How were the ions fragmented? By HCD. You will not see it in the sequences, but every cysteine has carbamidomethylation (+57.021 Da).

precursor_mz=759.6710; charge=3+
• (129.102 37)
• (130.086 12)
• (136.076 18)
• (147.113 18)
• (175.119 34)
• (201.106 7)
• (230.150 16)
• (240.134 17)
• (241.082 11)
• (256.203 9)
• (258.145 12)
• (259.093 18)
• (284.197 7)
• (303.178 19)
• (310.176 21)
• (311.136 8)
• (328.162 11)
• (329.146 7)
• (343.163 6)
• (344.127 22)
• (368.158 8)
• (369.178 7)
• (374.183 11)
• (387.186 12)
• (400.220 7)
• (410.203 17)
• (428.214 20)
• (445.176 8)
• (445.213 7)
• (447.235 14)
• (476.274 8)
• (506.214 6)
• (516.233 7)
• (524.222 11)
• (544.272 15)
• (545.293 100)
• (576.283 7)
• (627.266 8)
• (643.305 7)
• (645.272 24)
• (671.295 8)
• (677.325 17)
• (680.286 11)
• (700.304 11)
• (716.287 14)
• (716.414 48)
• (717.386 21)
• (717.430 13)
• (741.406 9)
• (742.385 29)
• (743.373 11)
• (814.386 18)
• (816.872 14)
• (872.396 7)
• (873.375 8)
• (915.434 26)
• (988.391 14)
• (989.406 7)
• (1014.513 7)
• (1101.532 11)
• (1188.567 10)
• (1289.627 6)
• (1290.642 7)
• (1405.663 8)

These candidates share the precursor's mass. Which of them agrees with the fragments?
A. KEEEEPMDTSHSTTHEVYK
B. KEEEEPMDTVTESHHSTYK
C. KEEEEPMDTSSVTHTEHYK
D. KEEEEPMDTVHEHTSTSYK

C, that is, KEEEEPMDTSSVTHTEHYK. Matched b and y fragment ions: 12 for A, 11 for B, 18 for C and 11 for D.

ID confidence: 99%
Peak identities:
129.102,y1-H2O
915.434,y7
645.272,b5
344.127,int. PMD
310.176,y2
136.076,immonium Y
147.113,y1
814.386,y6
240.134,b2-H2O
677.325,y5
230.150,a2
988.391,b8
447.235,y3
816.872,y14++
130.086,y1-NH3
387.186,b3
258.145,b2
1101.532,y9
1188.567,y10
873.375,b7
368.158,int. HTE
627.266,b5-H2O
445.176,int. PMDT
576.283,y4
516.233,b4
369.178,b3-H2O
872.396,y15-H2O++
1014.513,y8
1289.627,y11